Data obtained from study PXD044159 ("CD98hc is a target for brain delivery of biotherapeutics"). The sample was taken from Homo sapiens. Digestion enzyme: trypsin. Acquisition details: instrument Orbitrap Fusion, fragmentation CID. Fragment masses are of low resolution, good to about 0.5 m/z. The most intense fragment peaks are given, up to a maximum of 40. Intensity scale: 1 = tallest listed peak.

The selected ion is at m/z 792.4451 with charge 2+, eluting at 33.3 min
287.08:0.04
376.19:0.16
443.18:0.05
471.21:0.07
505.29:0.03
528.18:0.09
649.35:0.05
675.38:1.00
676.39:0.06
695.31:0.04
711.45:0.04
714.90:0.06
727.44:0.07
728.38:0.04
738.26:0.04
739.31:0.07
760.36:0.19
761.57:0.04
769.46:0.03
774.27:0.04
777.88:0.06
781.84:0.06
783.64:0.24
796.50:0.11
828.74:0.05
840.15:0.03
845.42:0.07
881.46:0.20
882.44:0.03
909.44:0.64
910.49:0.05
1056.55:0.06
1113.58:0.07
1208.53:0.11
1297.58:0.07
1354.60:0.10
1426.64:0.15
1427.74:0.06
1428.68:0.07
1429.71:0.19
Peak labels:
| m/z | ion |
|---|---|
| 376.19 | y1+ |
| 528.18 | b3+ |
| 675.38 | y4+ |
| 676.39 | y4+ M+1 |
| 783.64 | prec-H2O++ |
| 881.46 | a6+ |
| 909.44 | y6+ |
| 910.49 | y6+ M+1 |
| 1056.55 | y7+ |
| 1208.53 | b9+ |
Suggested sequence: (+229.16)-QGIM(+15.99)SFLEGK(+229.16)
Confidence: 0.35
Other contenders: (+229.16)-AARLDTYMGK(+229.16) (0.05)
More than one peptide fits the precursor and some of the fragments.
Measured neutral mass: 1582.876 Da